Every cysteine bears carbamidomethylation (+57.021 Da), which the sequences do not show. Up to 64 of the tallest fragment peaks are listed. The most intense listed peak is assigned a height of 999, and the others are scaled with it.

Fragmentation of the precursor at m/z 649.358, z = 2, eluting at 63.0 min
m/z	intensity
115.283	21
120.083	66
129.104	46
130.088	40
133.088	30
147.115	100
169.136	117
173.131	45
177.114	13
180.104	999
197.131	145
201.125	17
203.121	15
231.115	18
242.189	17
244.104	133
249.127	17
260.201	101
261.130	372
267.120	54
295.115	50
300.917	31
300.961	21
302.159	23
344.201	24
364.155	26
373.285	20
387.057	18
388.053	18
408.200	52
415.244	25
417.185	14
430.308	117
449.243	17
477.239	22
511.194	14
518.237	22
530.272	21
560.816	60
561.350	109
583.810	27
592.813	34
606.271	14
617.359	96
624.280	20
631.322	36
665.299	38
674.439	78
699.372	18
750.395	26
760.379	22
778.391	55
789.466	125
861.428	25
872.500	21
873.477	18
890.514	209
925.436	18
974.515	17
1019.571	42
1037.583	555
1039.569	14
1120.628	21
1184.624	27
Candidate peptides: {"LM[Oxidation]FTDIMGIIK": "99%"}
PTMs: oxidation on M2; Chemical formula: C59H100N12O16S2; Theoretical neutral mass: 1296.6822 Da; Share of listed intensity explained: 62%; Bonds covered: 10 of 10; Neutral mass: 1296.701 Da
Peak assignments: 1037.58 y9+, 261.13 b2+, 890.51 y8+, 197.13 b2-CH4SO+, 789.47 y7+, 430.31 y4+, 561.35 y5+, 260.20 y2+, 147.12 y1+, 617.36 precursor-CH4SO++, 674.44 y6+, 120.08 imm(F), 560.82 y10-CH4SO++, 267.12 internal M[Oxidation]F-CO, 408.20 b3+, 295.12 internal M[Oxidation]F, 129.10 y1-H2O+, 1019.57 y9-H2O+, 130.09 y1-NH3+, 592.81 y10++, 1184.62 y10+, 583.81 y10-H2O++, 364.16 internal FTD, 415.24 internal IMGI, 861.43 b8-CH4SO+, 344.20 b3-CH4SO+, 302.16 internal IMG, 477.24 internal FTDI, 872.50 y8-H2O+, 1120.63 y10-CH4SO+, 624.28 b5+, 373.29 y3+, 925.44 b8+, 231.12 internal FT-H2O, 974.52 b9-CH4SO+, 249.13 internal FT, 242.19 y2-H2O+, 511.19 internal M[Oxidation]FTD, 606.27 b5-H2O+, 417.19 internal DIMG

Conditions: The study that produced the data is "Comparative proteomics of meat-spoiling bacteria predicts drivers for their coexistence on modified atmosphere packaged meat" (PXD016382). Recorded for this sample: material: bacterial cells; medium: meat simulation medium; time: exponential growth phase. For digestion, trypsin was used. The peptide ions were fragmented by HCD; the mass spectrometer was Q Exactive HF-X.